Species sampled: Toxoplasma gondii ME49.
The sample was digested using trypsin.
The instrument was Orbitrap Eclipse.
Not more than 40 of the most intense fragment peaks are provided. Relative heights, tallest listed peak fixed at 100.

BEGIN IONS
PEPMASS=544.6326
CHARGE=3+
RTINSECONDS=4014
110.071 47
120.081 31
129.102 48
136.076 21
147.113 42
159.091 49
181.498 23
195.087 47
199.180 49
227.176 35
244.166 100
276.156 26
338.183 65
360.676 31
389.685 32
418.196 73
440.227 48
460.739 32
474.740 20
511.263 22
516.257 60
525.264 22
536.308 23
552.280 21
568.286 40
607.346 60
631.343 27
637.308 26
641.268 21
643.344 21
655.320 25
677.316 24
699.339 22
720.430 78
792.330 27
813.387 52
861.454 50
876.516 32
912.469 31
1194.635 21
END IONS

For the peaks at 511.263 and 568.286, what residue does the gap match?
Gap: 57.023 | Match: glycine (G) | Residue mass: 57.021

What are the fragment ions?
147.11  y1
276.16  y2
536.31  y4
607.35  y5
720.43  y6
876.52  y8
440.23  b4
511.26  b5
568.29  b6
655.32  b7
813.39  b9
129.10  y1-H2O
637.31  b7-H2O
120.08  immonium F

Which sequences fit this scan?
RAPDAGSTGVIAFIEK (0.99)